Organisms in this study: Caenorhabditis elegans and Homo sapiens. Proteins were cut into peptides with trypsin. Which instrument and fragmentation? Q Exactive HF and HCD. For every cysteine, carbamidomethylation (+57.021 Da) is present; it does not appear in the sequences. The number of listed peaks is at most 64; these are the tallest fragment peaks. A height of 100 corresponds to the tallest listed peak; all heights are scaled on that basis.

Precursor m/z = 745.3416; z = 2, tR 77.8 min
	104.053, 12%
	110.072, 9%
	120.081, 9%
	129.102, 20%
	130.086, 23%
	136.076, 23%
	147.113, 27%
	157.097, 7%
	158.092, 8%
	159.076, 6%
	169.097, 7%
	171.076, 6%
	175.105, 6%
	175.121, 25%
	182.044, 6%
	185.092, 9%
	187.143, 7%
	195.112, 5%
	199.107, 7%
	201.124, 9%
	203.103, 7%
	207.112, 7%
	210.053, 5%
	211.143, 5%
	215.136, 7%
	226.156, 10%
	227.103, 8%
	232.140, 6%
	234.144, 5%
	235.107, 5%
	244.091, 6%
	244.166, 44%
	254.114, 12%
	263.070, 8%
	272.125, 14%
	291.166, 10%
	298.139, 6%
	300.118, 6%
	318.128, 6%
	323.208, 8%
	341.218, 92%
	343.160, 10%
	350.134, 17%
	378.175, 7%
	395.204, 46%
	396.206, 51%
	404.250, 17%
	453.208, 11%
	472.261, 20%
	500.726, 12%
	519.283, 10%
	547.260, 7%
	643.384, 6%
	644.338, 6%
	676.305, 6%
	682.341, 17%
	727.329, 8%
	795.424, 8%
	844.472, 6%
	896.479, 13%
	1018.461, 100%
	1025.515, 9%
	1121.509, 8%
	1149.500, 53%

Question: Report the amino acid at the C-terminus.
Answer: Lysine, written K.

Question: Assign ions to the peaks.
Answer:
imm. M: 104.053
y1-H2O: 129.102
y1-NH3: 130.086
imm. Y: 136.076
y1: 147.113
a2: 175.105
b2-H2O: 185.092
b2: 203.103
y2: 234.144
y3: 291.166
b3-H2O: 300.118
b3: 318.128
y4: 404.250
y6: 682.341
y7: 795.424
y8: 896.479
y9: 1025.515

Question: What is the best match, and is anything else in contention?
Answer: TTDM(ox)ETIYDLGSK
Match probability: 0.99

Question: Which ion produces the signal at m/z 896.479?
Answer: What appears at m/z 896.479 is y8, namely the last 8 residues (TIYDLGSK), charge 1+.

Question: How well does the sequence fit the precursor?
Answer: Calculated m/z: 745.3400; error: +2.2 ppm.